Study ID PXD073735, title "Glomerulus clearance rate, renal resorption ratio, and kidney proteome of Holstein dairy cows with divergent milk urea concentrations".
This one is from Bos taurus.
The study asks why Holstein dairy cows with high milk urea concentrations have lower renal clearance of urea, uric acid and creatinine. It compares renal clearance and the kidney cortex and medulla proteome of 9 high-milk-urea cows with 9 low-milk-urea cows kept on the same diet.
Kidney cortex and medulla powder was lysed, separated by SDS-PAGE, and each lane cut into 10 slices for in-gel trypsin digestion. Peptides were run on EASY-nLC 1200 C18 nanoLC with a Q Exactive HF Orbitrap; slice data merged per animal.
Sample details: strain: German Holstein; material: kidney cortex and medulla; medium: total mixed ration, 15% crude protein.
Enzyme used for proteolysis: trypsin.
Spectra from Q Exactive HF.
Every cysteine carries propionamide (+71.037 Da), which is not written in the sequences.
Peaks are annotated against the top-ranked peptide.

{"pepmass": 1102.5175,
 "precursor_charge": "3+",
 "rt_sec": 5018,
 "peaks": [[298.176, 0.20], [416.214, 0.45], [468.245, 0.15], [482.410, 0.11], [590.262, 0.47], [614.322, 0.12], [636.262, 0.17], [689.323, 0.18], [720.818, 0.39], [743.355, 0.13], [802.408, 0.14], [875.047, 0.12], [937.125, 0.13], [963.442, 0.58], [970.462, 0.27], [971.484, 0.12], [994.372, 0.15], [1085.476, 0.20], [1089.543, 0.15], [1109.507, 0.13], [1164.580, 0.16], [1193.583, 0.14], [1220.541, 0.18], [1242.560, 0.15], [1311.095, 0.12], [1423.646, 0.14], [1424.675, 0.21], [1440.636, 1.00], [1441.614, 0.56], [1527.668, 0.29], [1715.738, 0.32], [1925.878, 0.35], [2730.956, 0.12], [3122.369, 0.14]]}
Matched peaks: [(298.176, "PIS internal"), (636.262, "b5-H2O"), (720.818, "y11++"), (963.442, "y16++"), (970.462, "y7"), (1109.507, "b9"), (1440.636, "y11"), (1527.668, "y12"), (1715.738, "y14"), (1925.878, "y16")]
Best match: EFDYVINDLTAVPISTSPEEDSTW[+31.9898]EFLR, 0.35
Precursor neutral mass: 3304.531 Da